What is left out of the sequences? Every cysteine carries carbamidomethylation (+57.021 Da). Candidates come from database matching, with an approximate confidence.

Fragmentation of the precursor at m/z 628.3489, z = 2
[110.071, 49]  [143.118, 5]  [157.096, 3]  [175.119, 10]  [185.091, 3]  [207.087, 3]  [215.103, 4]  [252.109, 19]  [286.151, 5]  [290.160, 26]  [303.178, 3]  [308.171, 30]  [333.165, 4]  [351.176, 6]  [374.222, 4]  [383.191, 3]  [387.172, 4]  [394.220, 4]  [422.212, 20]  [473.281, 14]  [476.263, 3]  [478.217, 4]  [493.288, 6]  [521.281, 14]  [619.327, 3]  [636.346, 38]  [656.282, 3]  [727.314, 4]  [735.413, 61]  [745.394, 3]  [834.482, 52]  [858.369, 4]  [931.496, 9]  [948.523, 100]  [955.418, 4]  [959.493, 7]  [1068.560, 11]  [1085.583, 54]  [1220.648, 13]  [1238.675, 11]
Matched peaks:
175.119  y1+ +R
303.178  y2+ +Q
473.281  y4+ +GI
636.346  y5+ +Y
735.413  y6+ +V
834.482  y7+ +V
948.523  y8+ +N
1085.583  y9+ +H
308.171  b3+ +GLH
422.212  b4+ +N
521.281  b5+ +V
286.151  y2-NH3+
931.496  y8-NH3+
1068.560  y9-NH3+
290.160  b3-H2O+
143.118  a2+
394.220  a4+
493.288  a5+
252.109  internal HN
351.176  internal HNV
110.071  Imm-H
Suggested sequence: GLHNVVYGIQR - almost certain
Mods: none
Error: -0.0 ppm
Bond coverage: 8 of 10
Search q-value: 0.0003
Precursor neutral mass: 1254.683 Da
Order taken from the database: G1-L2, G8-I9

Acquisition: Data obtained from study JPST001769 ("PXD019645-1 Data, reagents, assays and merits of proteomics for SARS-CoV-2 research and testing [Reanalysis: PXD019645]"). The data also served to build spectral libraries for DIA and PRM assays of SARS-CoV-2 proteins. The digestion used trypsin. Tandem mass spectra were obtained on Orbitrap Fusion Lumos.